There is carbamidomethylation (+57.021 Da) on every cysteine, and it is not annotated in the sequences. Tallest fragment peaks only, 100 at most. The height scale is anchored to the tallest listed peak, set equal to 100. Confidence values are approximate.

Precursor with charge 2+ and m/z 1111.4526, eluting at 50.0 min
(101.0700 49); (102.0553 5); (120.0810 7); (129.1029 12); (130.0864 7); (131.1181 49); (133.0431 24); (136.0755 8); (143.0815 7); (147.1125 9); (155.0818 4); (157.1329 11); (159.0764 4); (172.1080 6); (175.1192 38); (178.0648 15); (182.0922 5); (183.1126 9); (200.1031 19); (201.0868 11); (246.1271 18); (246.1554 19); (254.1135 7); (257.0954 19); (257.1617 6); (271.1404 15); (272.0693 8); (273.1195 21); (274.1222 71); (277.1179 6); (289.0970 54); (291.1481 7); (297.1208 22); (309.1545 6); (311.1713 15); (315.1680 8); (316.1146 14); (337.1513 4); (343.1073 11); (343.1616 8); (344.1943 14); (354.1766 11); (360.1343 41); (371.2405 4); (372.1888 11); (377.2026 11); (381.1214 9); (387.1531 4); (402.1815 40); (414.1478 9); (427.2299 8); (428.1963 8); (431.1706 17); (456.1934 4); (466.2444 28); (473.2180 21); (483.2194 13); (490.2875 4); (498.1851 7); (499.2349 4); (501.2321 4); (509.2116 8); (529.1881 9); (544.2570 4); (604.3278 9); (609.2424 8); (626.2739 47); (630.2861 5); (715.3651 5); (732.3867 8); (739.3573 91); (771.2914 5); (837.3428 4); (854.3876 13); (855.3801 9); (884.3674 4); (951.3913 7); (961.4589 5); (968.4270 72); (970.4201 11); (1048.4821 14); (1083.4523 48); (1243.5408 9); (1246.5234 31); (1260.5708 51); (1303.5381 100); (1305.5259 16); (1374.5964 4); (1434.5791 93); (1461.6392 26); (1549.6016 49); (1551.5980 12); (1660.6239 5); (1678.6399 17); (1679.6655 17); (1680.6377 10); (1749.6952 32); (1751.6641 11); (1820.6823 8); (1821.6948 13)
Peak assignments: 175.1192 is y1 +R | 246.1554 is y2 +A | 466.2444 is y4 +GY | 626.2739 is y5 +C | 739.3573 is y6 +I | 854.3876 is y7 +D | 968.4270 is y8 +N | 1083.4523 is y9 +D | 1246.5234 is y10 +Y | 1303.5381 is y11 +G | 1434.5791 is y12 +M | 1549.6016 is y13 +D | 1678.6399 is y14 +E | 1749.6952 is y15 +A | 274.1222 is b2 +LC | 402.1815 is b3 +Q | 473.2180 is b4 +A | 544.2570 is b5 +A | 609.2424 is y5-NH3 | 951.3913 is y8-NH3 | 1660.6239 is y14-H2O | 456.1934 is b4-NH3 | 771.2914 is b7-NH3 | 246.1271 is a2 | 143.0815 is internal AA | 172.1080 is internal QA-CO | 200.1031 is internal QA | 201.0868 is internal AE | 271.1404 is internal QAA | 289.0970 is internal CQ | 316.1146 is internal AED | 343.1616 is internal NDI | 360.1343 is internal CQA | 381.1214 is internal CGY | 387.1531 is internal AAED | 431.1706 is internal CQAA | 101.0700 is immonium Q | 102.0553 is immonium E | 133.0431 is immonium C(cam) | 136.0755 is immonium Y
Candidate sequences:
#1 LCQAAEDMGYDNDICGYAR [0.99]
Mods: only the fixed ones; Molecular formula: C90H136N26O34S3; Calculated mass: 2220.8874 Da; Precursor mass error: +1.4 ppm; Matched intensity: 64%; Precursor neutral mass: 2220.891 Da; Stretches of unproven order: L1-C2, G16-Y17
Likely co-fragmented peptide: SAGGVEFLSNPDSNDQNLTEK/2 at m/z 1111.51, with 147.1125 is y1 | 159.0764 is b2 | 273.1195 is b4 | 372.1888 is b5 | 377.2026 is y3 | 490.2875 is y4 | 501.2321 is b6 | 604.3278 is y5 | 732.3867 is y6 | 961.4589 is y8 | 1260.5708 is y11 | 1461.6392 is y13

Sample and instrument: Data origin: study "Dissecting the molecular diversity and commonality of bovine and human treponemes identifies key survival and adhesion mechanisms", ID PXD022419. Proteins were subjected to digestion with trypsin. Instrument used: Q Exactive.